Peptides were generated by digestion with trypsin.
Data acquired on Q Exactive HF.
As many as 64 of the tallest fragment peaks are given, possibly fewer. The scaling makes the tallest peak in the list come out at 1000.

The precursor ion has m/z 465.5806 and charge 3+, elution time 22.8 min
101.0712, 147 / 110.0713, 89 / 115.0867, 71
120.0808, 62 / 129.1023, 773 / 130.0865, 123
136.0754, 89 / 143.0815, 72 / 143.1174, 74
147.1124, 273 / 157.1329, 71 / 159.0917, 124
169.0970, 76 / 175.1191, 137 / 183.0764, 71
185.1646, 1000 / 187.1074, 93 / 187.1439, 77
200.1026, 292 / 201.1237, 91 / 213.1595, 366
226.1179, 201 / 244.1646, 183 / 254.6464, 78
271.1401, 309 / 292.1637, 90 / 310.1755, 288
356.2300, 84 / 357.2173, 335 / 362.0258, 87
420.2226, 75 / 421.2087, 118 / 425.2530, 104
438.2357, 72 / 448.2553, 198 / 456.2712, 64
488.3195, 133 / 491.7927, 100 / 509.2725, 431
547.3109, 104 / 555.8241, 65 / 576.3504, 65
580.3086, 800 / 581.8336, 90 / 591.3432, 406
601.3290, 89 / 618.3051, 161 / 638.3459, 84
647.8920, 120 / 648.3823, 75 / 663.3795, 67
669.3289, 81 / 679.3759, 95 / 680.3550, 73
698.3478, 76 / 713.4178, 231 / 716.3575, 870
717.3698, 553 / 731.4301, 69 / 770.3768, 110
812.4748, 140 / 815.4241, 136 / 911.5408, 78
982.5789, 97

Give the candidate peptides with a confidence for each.
KGGLSTGDVAAQYK - near certain

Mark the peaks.
b8 716.36
y5 580.31
y1-H2O 129.10
y4 509.27
internal AAQ 271.14
y2 310.18
y1 147.11
b3-NH3 226.12
Imm-Q 101.07
b9 815.42
y1-NH3 130.09
y3-NH3 421.21
b5-H2O 425.25
y6 679.38
b7-H2O^2+ 292.16
b7 601.33
Imm-Y 136.08
b4 356.23
b8-H2O 698.35
b2-NH3 169.10
y3-H2O 420.22
y3 438.24

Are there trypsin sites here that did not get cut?
1, located after K1.

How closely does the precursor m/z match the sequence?
We calculate m/z 465.5807, so the error is -0.1 ppm.